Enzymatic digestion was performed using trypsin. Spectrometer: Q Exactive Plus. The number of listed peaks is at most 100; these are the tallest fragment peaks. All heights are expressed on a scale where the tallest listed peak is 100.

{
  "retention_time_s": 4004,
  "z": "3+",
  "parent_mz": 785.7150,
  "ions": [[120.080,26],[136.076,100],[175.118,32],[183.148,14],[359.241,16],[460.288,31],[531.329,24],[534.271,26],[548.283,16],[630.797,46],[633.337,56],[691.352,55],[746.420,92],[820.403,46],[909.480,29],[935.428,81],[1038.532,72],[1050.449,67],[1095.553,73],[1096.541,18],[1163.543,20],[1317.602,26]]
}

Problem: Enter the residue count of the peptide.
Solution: The peptide has 20 residues.

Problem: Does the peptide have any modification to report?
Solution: Yes. Modification entry: carbamidomethylation on C15.

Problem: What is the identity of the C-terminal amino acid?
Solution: Arginine, i.e. R.

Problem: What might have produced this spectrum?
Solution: YRVDVLYEGPLDDEC(cam)ATAIR [99%]

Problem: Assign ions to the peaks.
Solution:
  136.076 imm Y
  175.118 y1
  359.241 y3
  460.288 y4
  531.329 y5
  534.271 b4
  548.283 b9++
  630.797 y11++
  633.337 b5
  691.352 y6
  746.420 b6
  820.403 y7
  909.480 b7
  935.428 y8
  1038.532 b8
  1050.449 y9
  1095.553 b9
  1096.541 y19++
  1163.543 y10
  1317.602 y12

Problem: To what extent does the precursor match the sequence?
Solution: We calculate m/z 785.7144, so the error is +0.8 ppm.

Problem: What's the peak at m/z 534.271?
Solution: That's b4 at m/z 534.271, in other words the first 4 residues (YRVD), charge 1+.

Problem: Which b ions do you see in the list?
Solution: b4, b5, b6, b7, b8 and b9.